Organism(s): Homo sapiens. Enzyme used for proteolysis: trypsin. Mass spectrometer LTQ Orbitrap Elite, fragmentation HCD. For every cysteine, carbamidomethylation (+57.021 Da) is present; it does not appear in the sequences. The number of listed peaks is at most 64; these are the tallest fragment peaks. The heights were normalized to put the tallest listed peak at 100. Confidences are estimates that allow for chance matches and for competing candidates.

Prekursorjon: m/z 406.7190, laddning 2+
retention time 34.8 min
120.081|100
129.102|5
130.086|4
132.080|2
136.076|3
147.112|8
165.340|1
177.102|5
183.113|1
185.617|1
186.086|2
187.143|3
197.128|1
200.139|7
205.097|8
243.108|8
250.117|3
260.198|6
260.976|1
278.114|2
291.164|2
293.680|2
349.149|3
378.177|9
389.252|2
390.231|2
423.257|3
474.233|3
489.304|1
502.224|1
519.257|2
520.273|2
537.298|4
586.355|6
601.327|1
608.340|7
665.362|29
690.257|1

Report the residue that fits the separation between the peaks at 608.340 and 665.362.
The gap is 57.022, which matches glycine (G), residue mass 57.021.

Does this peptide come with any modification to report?
No, there is none to report.

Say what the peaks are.
120.081 → Imm-F
129.102 → y1-18
130.086 → y1-17
136.076 → Imm-Y
147.112 → y1
177.102 → a2
186.086 → internal AN
205.097 → b2
243.108 → internal GAN
250.117 → internal NY-28
260.198 → y2
278.114 → internal NY
349.149 → internal ANY
423.257 → y3
520.273 → y4-17
537.298 → y4
608.340 → y5
665.362 → y6

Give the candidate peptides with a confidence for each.
FGANYIK, very strong

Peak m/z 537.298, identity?
mz=537.298; ion=y4; description=the last 4 residues (NYIK), charge 1+

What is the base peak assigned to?
m/z 120.081: Imm-F, the immonium ion of phenylalanine.

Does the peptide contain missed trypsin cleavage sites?
Zero.